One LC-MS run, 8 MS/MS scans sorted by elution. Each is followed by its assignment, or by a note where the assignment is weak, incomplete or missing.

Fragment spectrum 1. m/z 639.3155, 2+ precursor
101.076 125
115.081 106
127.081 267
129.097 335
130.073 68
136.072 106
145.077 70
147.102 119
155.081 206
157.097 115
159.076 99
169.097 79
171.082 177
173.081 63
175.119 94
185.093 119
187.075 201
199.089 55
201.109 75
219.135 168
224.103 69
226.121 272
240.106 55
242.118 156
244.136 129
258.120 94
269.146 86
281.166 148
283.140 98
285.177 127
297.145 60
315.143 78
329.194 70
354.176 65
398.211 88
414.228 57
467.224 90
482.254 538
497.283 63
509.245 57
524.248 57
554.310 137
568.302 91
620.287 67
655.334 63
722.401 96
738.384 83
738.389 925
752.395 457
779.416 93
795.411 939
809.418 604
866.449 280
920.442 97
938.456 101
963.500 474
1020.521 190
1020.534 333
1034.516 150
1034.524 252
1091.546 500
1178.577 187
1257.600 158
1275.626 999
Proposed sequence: GEAGPAGP[+15.9949]AGPAGPR (confidence 0.75); anything else (confidence 0.25)
Peak identities: 159.076 [a2] | 175.119 [y1] | 226.121 [int. AGP] | 283.140 [int. GPAG] | 329.194 [y3] | 398.211 [y9^2+] | 467.224 [int. PAGP[+15.9949]AG] | 482.254 [y11^2+] | 497.283 [y5] | 554.310 [y6] | 738.389 [y8] | 795.411 [y9] | 866.449 [y10] | 963.500 [y11] | 1020.521 [y12]

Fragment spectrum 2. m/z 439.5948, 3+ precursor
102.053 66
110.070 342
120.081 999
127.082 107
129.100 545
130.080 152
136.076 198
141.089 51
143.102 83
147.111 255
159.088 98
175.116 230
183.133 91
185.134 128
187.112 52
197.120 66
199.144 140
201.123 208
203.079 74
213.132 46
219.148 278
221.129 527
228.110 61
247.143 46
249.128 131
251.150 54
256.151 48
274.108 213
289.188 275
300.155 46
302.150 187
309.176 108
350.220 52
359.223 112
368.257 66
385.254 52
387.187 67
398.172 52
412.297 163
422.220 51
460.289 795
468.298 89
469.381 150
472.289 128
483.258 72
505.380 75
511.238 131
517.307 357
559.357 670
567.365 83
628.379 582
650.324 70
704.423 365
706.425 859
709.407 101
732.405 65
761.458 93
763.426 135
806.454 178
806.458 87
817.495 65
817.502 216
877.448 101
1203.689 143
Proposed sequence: ISDAIIHVLHAK (confidence 0.99)
Peak identities: 110.070 [H immonium] | 147.111 [y1] | 201.123 [b2] | 387.187 [b4] | 468.298 [y4] | 567.365 [y5] | 704.423 [y6] | 732.405 [b7-H2O] | 817.502 [y7] | 1203.689 [y11]

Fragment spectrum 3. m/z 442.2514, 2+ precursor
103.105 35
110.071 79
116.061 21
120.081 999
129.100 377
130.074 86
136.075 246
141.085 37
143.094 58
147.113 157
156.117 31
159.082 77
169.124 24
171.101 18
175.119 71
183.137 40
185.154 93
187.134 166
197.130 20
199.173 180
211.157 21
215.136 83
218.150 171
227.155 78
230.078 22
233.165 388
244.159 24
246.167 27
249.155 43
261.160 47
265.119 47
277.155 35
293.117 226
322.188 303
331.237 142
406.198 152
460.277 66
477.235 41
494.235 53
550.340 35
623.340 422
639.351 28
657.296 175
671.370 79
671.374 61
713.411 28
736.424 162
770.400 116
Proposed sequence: FLYEIAK (confidence 0.99)
Peak identities: 120.081 [F immonium] | 136.075 [Y immonium] | 147.113 [y1] | 218.150 [y2] | 233.165 [a2] | 261.160 [b2] | 277.155 [int. LY] | 331.237 [y3] | 406.198 [int. LYE] | 460.277 [y4] | 477.235 [int. YEIA] | 623.340 [y5] | 736.424 [y6]

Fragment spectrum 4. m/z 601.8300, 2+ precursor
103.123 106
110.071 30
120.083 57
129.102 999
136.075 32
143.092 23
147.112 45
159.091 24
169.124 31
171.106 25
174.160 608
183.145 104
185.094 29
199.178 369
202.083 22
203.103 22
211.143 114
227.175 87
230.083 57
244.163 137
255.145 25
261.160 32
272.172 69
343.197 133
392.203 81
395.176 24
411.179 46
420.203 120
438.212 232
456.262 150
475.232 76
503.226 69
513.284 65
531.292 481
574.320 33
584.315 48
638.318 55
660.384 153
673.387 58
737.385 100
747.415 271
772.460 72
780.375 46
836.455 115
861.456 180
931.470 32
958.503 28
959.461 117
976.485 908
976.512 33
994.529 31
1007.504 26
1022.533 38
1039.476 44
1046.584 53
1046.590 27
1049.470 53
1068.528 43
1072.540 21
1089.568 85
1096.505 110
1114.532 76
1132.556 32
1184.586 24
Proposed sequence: LLN[+0.9840]NSGFIAPR (confidence 0.98)
Peak identities: 120.083 [F immonium] | 199.178 [a2] | 227.175 [b2] | 255.145 [y2-NH3] | 272.172 [y2] | 660.384 [y6] | 747.415 [y7] | 861.456 [y8] | 959.461 [y9-NH3] | 976.485 [y9] | 1072.540 [y10-NH3] | 1089.568 [y10]

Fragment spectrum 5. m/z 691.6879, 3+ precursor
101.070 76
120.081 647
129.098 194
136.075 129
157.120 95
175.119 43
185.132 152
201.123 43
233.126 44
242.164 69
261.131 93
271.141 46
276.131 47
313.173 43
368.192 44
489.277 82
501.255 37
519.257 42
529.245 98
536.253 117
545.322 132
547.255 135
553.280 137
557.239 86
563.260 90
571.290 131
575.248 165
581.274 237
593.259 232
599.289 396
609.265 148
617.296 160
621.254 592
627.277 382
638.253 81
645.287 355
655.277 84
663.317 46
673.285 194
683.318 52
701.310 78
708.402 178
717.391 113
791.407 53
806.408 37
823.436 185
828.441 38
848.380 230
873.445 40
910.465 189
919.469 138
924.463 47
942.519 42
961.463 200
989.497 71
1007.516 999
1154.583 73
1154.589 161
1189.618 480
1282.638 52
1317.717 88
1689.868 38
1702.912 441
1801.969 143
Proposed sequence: LAGAAPYFQFPSDYGISLR (confidence 0.90)
Peak identities: 101.070 [Q immonium] | 120.081 [F immonium] | 136.075 [Y immonium] | 175.119 [y1] | 271.141 [int. AGAA] | 536.253 [int. PYFQ] | 683.318 [int. PYFQF] | 708.402 [y6] | 791.407 [b8] | 806.408 [y7-NH3] | 823.436 [y7] | 910.465 [y8] | 919.469 [b9] | 989.497 [y9-H2O] | 1007.516 [y9] | 1154.583 [y10] | 1282.638 [y11]

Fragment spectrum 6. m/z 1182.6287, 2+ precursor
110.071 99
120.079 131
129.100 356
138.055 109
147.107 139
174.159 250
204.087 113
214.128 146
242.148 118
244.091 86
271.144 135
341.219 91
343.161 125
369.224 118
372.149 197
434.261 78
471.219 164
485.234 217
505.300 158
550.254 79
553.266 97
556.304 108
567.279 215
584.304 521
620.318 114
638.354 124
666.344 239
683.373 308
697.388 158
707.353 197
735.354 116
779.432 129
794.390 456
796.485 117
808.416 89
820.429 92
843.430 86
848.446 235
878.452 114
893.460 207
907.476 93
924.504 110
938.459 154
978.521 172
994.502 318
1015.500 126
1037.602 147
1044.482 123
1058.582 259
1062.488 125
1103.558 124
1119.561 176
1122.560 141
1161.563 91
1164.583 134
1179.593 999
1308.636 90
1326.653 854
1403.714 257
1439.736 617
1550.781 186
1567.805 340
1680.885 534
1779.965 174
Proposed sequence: VNEQLVLQLFGQTVSSDASSIK picked at isotope +1 (confidence 0.99)
Peak identities: 120.079 [F immonium] | 242.148 [int. QL] | 244.091 [int. NE] | 341.219 [int. QLV] | 343.161 [b3] | 372.149 [int. NEQ] | 434.261 [y4] | 471.219 [b4] | 485.234 [int. NEQL] | 505.300 [y5] | 553.266 [y11-NH3^2+] | 567.279 [b5-NH3] | 584.304 [b5] | 620.318 [y6] | 666.344 [b6-NH3] | 683.373 [b6] | 707.353 [y7] | 779.432 [b7-NH3] | 794.390 [y8] | 893.460 [y9] | 907.476 [b8-NH3] | 924.504 [b8] | 994.502 [y10] | 1037.602 [b9] | 1122.560 [y11] | 1161.563 [y12-H2O] | 1179.593 [y12] | 1308.636 [y13-H2O] | 1326.653 [y13] | 1439.736 [y14] | 1550.781 [y15-NH3] | 1567.805 [y15] | 1680.885 [y16] | 1779.965 [y17]

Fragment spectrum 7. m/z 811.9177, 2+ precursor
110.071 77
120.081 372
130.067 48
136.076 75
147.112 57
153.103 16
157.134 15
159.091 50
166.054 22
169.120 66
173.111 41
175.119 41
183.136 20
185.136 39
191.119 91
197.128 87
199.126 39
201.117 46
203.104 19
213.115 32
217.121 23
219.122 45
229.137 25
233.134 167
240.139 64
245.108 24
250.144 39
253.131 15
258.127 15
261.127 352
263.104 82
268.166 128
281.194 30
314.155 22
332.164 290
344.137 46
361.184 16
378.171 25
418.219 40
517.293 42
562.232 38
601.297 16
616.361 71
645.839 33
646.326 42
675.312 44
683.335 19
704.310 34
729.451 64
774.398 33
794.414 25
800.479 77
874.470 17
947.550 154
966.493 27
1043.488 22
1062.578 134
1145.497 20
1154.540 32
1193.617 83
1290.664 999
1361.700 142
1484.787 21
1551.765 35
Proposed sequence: M[+15.9949]LAPMDFAIVVGWR picked at isotope +1 (confidence 0.99)
Peak identities: 120.081 [F immonium] | 159.091 [W immonium] | 175.119 [y1] | 197.128 [b2-CH4SO] | 233.134 [a2] | 261.127 [b2] | 263.104 [int. DF] | 268.166 [b3-CH4SO] | 314.155 [b3-H2O] | 332.164 [b3] | 418.219 [y3] | 517.293 [y4] | 562.232 [int. PMDFA] | 616.361 [y5] | 645.839 [y11^2+] | 729.451 [y6] | 800.479 [y7] | 947.550 [y8] | 1062.578 [y9] | 1193.617 [y10] | 1290.664 [y11] | 1361.700 [y12]

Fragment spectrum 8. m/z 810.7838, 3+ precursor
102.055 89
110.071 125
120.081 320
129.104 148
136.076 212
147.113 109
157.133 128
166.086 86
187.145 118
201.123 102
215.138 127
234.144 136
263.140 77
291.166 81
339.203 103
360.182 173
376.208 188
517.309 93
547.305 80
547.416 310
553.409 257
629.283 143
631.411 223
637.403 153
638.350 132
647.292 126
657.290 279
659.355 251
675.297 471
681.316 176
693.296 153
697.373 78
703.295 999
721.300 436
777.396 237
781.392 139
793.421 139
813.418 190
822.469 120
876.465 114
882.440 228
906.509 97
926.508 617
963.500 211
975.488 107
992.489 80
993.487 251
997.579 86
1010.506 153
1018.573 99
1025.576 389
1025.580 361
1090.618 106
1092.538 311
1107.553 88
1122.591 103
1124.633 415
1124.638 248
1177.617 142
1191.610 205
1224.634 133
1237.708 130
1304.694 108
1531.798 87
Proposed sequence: ALTRGEGQLVVLVESVTEEAISK picked at isotope +2 (confidence 0.99)
Peak identities: 102.055 [E immonium] | 129.104 [y1-H2O] | 147.113 [y1] | 157.133 [a2] | 201.123 [y4-NH3^2+] | 234.144 [y2] | 547.305 [y5] | 777.396 [y7] | 813.418 [b8] | 876.465 [y8] | 926.508 [b9] | 963.500 [y9] | 997.579 [a10] | 1025.576 [b10] | 1092.538 [y10] | 1122.591 [y21^2+] | 1124.638 [b11] | 1191.610 [y11] | 1237.708 [b12] | 1304.694 [y12]

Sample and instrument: For digestion, trypsin was used.